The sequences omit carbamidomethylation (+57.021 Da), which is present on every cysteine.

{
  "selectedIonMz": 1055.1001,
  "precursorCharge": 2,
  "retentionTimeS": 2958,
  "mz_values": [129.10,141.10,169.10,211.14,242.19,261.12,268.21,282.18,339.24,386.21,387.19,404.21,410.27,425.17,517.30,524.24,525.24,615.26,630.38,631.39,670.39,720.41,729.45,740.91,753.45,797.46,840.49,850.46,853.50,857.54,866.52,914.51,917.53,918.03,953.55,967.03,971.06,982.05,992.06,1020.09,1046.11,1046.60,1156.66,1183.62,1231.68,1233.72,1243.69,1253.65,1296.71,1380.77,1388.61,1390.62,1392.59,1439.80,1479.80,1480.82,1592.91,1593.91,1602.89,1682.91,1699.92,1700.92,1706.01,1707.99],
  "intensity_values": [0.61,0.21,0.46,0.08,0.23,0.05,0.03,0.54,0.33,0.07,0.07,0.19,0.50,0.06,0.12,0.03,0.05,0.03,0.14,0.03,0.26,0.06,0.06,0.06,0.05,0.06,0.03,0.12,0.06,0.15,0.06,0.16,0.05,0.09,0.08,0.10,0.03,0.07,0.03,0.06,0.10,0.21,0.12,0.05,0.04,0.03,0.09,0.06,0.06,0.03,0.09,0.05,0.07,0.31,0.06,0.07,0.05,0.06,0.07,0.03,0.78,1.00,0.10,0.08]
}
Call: APLKPYPVSPSDKVLIQEK (confidence 99%)
Modifications: none
Precursor mass error: -1.2 ppm
Share of listed intensity explained: 87%
Protein's organism: Homo sapiens
Residues whose order the peaks leave open: A1-P2, P7-V8, P10-D12
Peak assignments: y3 404.21, y4 517.30, y5 630.38, y6 729.45, y7 857.54, y10 1156.66, y11 1243.69, y13 1439.80, y13^2 720.41, y14 1602.89, y15 1699.92, y15^2 850.46, y16^2 914.51, y17^2 971.06, b2 169.10, b3 282.18, b4 410.27, b6 670.39, b8 866.52, b9 953.55, b13 1380.77, b14 1479.80, b15 1592.91, b16 1706.01, b16^2 853.50, b17^2 917.53, b18^2 982.05, y1-H2O 129.10, y3-H2O 386.21, y3-NH3 387.19, y15-NH3 1682.91, a2 141.10, precursor-H2O^2 1046.11, precursor-NH3^2 1046.60, int. PL 211.14, int. LK 242.19, int. PY 261.12, int. PLK 339.24, b17^2 isotope 918.03, b15 isotope 1593.91, y15 isotope 1700.92

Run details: organism=Homo sapiens. Experimental condition: extract: whole proteome; method: triplex SILAC (light/medium/heavy), basic reversed-phase fractionation, Q Exactive; silac mix: light lenalidomide 1 uM, medium lenalidomide 10 uM, heavy DMSO; fraction: 07. The digest was prepared with trypsin. Spectra were acquired by HCD fragmentation.